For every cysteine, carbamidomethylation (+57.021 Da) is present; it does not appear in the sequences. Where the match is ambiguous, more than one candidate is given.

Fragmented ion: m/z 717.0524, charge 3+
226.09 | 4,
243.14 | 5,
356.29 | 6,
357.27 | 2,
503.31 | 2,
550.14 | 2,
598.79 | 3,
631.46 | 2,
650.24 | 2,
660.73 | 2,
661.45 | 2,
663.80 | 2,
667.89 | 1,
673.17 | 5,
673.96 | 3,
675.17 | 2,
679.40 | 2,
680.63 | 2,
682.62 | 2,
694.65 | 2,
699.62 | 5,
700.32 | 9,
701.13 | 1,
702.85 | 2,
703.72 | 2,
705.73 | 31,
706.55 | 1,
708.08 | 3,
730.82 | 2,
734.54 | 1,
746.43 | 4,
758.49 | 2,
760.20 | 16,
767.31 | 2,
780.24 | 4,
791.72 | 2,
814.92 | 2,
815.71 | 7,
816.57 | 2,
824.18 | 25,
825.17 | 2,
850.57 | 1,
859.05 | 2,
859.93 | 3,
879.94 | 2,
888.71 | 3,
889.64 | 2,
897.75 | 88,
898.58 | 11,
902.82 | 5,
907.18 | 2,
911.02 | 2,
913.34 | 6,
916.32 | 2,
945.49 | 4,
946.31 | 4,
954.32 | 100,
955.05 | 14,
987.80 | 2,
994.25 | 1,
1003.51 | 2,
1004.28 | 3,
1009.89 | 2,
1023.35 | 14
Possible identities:
1. NQLFQNQLLQAIADKYNK [good, 90%]
Mods: none | Elemental formula: C96H153N27O29 | Calculated mass: 2148.1328 Da | Intensity explained: 54% | Bonds covered: 5 of 17 | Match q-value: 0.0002 | From protein: Aldo/keto reductase family protein (NWMN_2104, A0A0H3KEC0) | Position in protein: 190-207 | Protein's organism: Staphylococcus aureus | Neutral mass: 2148.135 Da | Stretches of unproven order: N1-Q2, Q7-K18
Labelled peaks: {"226.09": "b2-NH3", "356.29": "b3", "357.27": "b3 isotope", "702.85": "y12^2", "760.20": "y13^2", "824.18": "y14^2", "897.75": "y15^2", "954.32": "y16^2"}

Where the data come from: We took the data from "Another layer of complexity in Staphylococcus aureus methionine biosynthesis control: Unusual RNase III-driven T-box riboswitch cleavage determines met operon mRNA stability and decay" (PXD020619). Organism: Staphylococcus aureus subsp. aureus str. Newman. Peptides were produced with trypsin as the protease. Precursors were fragmented using CID. Fragment m/z values are accurate only to about 0.5.